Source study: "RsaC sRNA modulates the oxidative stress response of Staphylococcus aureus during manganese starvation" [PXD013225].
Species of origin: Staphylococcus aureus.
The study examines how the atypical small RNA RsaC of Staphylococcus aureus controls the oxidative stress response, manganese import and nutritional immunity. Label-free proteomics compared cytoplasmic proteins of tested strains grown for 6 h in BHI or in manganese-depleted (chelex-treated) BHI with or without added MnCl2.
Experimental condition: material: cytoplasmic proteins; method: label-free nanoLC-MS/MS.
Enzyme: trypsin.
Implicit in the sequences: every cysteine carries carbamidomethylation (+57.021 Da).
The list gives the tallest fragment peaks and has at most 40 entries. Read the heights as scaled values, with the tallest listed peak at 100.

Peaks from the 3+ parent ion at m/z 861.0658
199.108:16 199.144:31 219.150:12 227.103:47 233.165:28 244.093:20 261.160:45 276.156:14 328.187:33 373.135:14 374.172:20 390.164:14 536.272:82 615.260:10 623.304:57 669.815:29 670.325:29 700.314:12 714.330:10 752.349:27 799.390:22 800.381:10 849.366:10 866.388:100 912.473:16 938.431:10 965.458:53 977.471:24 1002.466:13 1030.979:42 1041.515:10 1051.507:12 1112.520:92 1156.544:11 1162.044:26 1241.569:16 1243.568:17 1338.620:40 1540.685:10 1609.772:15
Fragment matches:
199.108 → internal-PE-CO
199.144 → b2
227.103 → internal-PE
244.093 → internal-NE
276.156 → y2
328.187 → b3
373.135 → internal-NEE
374.172 → internal-PEF
390.164 → internal-PYE
536.272 → y4
623.304 → y5
669.815 → y11^2
752.349 → y6
799.390 → b7
849.366 → y7-NH3
866.388 → y7
912.473 → b8
965.458 → y8
1041.515 → b9
1112.520 → y9
1156.544 → b10
1241.569 → y10
1243.568 → b11
1338.620 → y11
1540.685 → y13
First choice: VVEVNEELEDSPEFVNESPYEK, probability 99%
Molecular formula: C113H169N25O44 | Monoisotopic mass: 2580.1755 Da | Precursor mass error: +0.0 ppm | Intensity explained: 73% | Bond coverage: 15 of 21 | Precursor neutral mass: 2580.176 Da